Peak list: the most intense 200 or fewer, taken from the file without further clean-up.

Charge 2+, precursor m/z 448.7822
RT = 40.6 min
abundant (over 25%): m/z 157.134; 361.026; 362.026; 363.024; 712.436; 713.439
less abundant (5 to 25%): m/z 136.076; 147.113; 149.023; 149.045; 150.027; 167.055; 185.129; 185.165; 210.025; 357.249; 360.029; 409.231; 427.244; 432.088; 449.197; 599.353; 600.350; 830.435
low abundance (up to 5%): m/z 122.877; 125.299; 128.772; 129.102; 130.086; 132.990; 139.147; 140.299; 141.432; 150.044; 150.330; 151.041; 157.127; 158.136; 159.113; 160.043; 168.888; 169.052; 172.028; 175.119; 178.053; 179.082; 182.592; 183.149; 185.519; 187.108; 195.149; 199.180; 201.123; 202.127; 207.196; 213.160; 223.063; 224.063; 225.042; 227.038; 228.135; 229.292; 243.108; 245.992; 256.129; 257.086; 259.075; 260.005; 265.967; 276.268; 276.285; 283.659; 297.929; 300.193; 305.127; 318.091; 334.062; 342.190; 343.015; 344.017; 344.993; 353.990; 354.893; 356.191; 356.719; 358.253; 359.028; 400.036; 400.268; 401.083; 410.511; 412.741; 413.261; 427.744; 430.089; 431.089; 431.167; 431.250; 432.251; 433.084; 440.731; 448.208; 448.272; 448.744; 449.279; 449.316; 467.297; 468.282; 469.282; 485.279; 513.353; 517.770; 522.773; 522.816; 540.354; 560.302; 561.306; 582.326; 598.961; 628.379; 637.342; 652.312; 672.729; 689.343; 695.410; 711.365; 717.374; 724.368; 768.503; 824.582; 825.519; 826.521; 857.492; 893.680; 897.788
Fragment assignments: 129.102 (y1-H2O), 130.086 (y1-NH3), 147.113 (y1), 157.134 (a2), 158.136 (a2 M+1), 185.129 (b2), 356.191 (internal LNQ), 356.719 (y6^2), 357.249 (y3), 358.253 (y3 M+1), 413.261 (y7^2), 467.297 (y4-H2O), 468.282 (y4-NH3), 469.282 (y4-NH3 M+1), 582.326 (y5-NH3), 599.353 (y5), 695.410 (y6-NH3), 712.436 (y6), 713.439 (y6 M+1), 825.519 (y7), 826.521 (y7 M+1)
First choice: ALLNQPIK
Match confidence: 0.95
Other candidates: -
Molecular formula: C41H73N11O11
Monoisotopic mass: 895.5491 Da
Mass error: +0.8 ppm
Backbone bonds with an ion: 5 of 7
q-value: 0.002
Order not fixed by the main ion series: N4-Q5, P6-I7

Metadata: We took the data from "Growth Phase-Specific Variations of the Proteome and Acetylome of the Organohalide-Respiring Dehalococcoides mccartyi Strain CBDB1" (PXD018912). Biological source: Dehalococcoides mccartyi CBDB1. The study examines how the proteome and the lysine acetylome of the organohalide-respiring bacterium Dehalococcoides mccartyi strain CBDB1 change across growth phases when it grows on 1,2,3-trichlorobenzene. Triplicate cultures were harvested in exponential and stationary phase. A second experiment also covered the inoculum and a control culture without electron acceptor, alongside transcript quantification of reductive dehalogenase genes. Conditions of this sample: strain: CBDB1; material: cells; medium: carbonate-buffered synthetic medium with acetate, hydrogen and 1,2,3-trichlorobenzene. Proteins were subjected to digestion with trypsin.